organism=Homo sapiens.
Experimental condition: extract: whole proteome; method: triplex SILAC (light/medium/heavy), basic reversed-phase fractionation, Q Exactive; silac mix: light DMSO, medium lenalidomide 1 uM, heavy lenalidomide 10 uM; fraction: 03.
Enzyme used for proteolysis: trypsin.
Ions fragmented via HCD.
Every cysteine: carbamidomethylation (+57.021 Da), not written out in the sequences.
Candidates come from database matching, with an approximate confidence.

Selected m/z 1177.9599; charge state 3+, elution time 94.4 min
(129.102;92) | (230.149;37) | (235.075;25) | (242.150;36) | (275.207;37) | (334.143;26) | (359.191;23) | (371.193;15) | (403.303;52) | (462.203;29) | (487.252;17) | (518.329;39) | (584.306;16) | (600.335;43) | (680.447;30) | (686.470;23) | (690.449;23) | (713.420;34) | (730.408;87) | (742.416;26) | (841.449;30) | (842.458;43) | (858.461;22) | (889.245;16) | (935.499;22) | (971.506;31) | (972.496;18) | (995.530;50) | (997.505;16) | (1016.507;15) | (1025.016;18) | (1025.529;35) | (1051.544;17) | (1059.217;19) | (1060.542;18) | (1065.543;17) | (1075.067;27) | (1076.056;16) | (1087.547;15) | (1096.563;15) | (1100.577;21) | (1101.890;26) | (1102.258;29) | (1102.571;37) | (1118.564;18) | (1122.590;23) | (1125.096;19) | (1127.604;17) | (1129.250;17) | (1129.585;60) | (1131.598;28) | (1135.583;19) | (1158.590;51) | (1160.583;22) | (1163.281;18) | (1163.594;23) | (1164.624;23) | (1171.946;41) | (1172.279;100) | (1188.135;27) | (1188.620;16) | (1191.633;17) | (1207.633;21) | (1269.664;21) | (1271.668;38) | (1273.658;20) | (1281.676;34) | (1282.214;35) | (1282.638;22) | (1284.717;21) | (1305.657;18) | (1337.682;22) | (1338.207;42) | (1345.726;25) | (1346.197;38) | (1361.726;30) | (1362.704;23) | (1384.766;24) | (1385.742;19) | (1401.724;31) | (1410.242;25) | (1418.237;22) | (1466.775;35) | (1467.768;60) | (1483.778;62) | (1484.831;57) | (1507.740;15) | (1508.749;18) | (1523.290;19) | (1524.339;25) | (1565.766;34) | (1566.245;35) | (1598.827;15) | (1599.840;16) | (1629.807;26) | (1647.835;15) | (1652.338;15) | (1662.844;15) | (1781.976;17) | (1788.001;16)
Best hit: TKEQILEEFSKVTEGLTDVILYHQPDDKKK - very high, 99%
Error: +2.0 ppm
Explained intensity: 47%
Source protein: Heterogeneous nuclear ribonucleoprotein Q (SYNCRIP, O60506)
Residues: 255-284
Organism: Homo sapiens
Measured neutral mass: 3530.858 Da
Residues whose order the peaks leave open: T1-K2, S10-E14, G15-T17, P25-D26
Fragment ions: prec-NH3+++ = 1172.279 | y1-H2O = 129.102 | y6 = 730.408 | y3 = 403.303 | y9 = 1158.590 | y8 = 995.530 | b5 = 600.335 | b7 = 842.458 | prec-H2O+++ = 1171.946 | y4 = 518.329 | y10 = 1271.668 | y2 = 275.207 | b2 = 230.149 | internal-QI = 242.150 | y25++ = 1466.775 | b6 = 713.420 | b24++ = 1401.724 | b8 = 971.506 | y7-NH3 = 841.449 | y12++ = 742.416 | y24++ = 1410.242 | y23++ = 1345.726 | y11 = 1384.766 | b3 = 359.191 | b20-NH3++ = 1122.590 | y7 = 858.461 | b23++ = 1337.682 | y16++ = 935.499 | b9-H2O = 1100.577 | y21++ = 1207.633 | y26++ = 1523.290 | b18++ = 1025.016 | b9 = 1118.564 | b19-H2O++ = 1065.543 | b4 = 487.252 | y13 iso1 = 1599.840 | internal-PDDKK = 584.306 | b14 = 1662.844 | internal-EQI = 371.193 | b18-NH3++ = 1016.507 | y13 = 1598.827